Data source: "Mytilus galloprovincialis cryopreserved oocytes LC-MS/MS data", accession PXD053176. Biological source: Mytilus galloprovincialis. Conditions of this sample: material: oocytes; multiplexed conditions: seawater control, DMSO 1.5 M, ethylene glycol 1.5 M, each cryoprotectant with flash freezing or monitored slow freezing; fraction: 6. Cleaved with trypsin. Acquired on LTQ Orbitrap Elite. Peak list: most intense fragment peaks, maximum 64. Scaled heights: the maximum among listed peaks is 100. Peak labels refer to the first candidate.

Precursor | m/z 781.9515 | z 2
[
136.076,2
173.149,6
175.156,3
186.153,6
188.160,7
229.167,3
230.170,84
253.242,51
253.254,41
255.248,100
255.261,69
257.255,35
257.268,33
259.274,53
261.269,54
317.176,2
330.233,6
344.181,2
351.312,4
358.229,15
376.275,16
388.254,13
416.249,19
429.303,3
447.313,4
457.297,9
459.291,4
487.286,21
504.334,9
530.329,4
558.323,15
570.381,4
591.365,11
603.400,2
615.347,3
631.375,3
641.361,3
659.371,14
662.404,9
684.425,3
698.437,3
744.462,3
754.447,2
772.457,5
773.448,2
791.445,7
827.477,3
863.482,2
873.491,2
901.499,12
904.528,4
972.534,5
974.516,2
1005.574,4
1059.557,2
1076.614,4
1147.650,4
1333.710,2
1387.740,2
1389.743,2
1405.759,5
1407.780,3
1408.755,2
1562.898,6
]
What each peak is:
376.28 → y_1
447.31 → y_2
504.33 → y_3
591.37 → y_4
662.40 → y_5
791.45 → y_6
904.53 → y_7
1005.57 → y_8
1076.61 → y_9
1147.65 → y_10
416.25 → b_1
487.29 → b_2
558.32 → b_3
659.37 → b_4
772.46 → b_5
901.50 → b_6
972.53 → b_7
1059.56 → b_8
429.30 → y_2-H2O
641.36 → b_4-H2O
754.45 → b_5-H2O
388.25 → a_1
459.29 → a_2
530.33 → a_3
631.38 → a_4
744.46 → a_5
1562.90 → precursor
344.18 → internal-TLE
230.17 → cleaved tag
First choice: [TMT6plex]-WAATLEASGAK[TMT6plex]
ID confidence: 0.99
Modifications: a TMT 6/10/11-plex tag on the N-terminus and a TMT 6/10/11-plex tag on K11
Molecular formula: C65[13C]8H117N15[15N]2O20
Monoisotopic mass: 1561.8870 Da
Matched intensity: 35%
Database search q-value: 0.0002
Protein match: alpha-L-fucosidase (MGAL_10B077546, A0A8B6C5K4)
Position in protein: 103-113
Taxon: Mytilus galloprovincialis
Neutral mass: 1561.888 Da